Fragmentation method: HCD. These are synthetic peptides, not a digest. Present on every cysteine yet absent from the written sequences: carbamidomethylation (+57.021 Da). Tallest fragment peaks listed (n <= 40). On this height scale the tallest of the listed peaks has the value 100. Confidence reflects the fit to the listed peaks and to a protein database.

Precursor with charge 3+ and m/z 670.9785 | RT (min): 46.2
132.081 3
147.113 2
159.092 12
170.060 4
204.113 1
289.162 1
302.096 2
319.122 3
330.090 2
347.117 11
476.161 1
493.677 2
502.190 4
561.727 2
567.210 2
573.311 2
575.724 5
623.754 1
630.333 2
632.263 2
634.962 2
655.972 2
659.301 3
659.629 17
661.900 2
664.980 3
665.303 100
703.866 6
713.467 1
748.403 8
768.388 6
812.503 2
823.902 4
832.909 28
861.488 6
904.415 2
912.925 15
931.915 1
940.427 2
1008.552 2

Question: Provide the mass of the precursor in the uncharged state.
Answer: 2009.914 Da, calculated as (m/z − 1.00728) × 3.

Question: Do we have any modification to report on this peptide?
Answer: No modifications to list.

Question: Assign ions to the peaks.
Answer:
- 147.113: y1 +K
- 748.403: y6
- 861.488: y7 +I
- 1008.552: y8 +F
- 573.311: y9++ +H
- 630.333: y10++ +N
- 703.866: y11++ +F
- 768.388: y12++ +E
- 832.909: y13++ +E
- 912.925: y14++ +C
- 347.117: b2 +WC
- 476.161: b3 +E
- 502.190: b7++
- 575.724: b8++ +F
- 632.263: b9++ +I
- 823.902: y13-H2O++
- 904.415: y14-NH3++
- 493.677: b7-NH3++
- 567.210: b8-NH3++
- 623.754: b9-NH3++
- 319.122: a2
- 664.980: precursor-H2O+++
- 665.303: precursor-NH3+++
- 159.092: immonium W

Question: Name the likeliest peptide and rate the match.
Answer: WCEEFNHFISQCLIK
ID confidence: secure, 99%
Alternatives: n/a

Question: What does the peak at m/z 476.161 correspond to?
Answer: m/z 476.161 is due to b3, that is, the first 3 residues (WCE), charge 1+.

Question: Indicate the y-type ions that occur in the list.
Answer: y1, y6, y7, y8, y9, y10, y11, y12, y13 and y14.

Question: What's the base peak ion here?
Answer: The peak at m/z 665.303 comes from precursor-NH3+++, that is, the whole peptide after loss of ammonia.

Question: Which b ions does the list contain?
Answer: b2, b3, b7, b8 and b9.